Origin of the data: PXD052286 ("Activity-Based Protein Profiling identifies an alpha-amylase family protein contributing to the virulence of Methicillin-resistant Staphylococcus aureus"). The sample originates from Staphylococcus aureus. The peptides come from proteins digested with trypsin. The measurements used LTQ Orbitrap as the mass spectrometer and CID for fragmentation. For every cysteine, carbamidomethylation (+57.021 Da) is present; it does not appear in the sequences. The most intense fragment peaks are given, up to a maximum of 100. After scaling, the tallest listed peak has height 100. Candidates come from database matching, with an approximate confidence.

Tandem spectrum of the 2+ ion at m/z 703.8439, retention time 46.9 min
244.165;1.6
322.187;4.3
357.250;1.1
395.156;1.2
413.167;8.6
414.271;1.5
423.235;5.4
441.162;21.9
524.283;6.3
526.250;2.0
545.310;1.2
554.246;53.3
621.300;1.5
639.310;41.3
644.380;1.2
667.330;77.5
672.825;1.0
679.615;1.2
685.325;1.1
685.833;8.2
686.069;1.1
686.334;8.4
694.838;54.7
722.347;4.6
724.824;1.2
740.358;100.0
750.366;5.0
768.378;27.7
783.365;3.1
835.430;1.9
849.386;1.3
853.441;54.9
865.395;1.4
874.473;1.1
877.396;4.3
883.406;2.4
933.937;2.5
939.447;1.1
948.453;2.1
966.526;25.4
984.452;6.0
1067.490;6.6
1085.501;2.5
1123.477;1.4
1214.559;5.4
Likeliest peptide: [Gln->pyro-Glu]-QDDVLLTDTTFR 99%
Mods: cyclisation to pyroglutamate on the N-terminus; Chemical formula: C61H95N15O23; Monoisotopic mass: 1405.6725 Da; Precursor error: +0.5 ppm; Bonds covered: 7 of 11; Observed mass: 1405.673 Da; Order taken from the database: Q1-V4, F11-R12
Fragment ions: 322.187 = y2; 423.235 = y3; 524.283 = y4; 639.310 = y5; 740.358 = y6; 853.441 = y7; 966.526 = y8; 441.162 = b4; 554.246 = b5; 667.330 = b6; 768.378 = b7; 883.406 = b8; 984.452 = b9; 1085.501 = b10; 621.300 = y5-H2O; 722.347 = y6-H2O; 835.430 = y7-H2O; 750.366 = b7-H2O; 865.395 = b8-H2O; 1067.490 = b10-H2O; 1214.559 = b11-H2O; 413.167 = a4; 526.250 = a5; 694.838 = precursor-H2O²⁺